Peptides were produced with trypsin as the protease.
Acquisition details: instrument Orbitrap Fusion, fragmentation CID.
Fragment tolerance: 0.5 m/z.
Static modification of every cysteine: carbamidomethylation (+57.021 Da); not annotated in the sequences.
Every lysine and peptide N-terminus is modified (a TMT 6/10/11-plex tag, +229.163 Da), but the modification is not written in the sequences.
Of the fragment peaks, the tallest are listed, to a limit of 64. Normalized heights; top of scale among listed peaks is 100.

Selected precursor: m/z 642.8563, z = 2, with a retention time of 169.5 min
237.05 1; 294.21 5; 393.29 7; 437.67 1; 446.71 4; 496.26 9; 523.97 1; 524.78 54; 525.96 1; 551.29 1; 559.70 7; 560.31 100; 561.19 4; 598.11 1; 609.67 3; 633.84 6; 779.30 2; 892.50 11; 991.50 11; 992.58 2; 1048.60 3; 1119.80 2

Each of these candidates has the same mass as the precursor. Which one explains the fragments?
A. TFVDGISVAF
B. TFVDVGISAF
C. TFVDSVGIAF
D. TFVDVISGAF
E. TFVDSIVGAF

Choose E, TFVDSIVGAF. In terms of matched b and y ions, the counts are 3 for A, 4 for B, 4 for C, 5 for D and 8 for E.

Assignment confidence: near certain
Peak identities: y2 237.05; y3 294.21; y4 393.29; parent-H2O++ 633.84; b6 892.50; b7 991.50; b7 M+1 992.58; b8 1048.60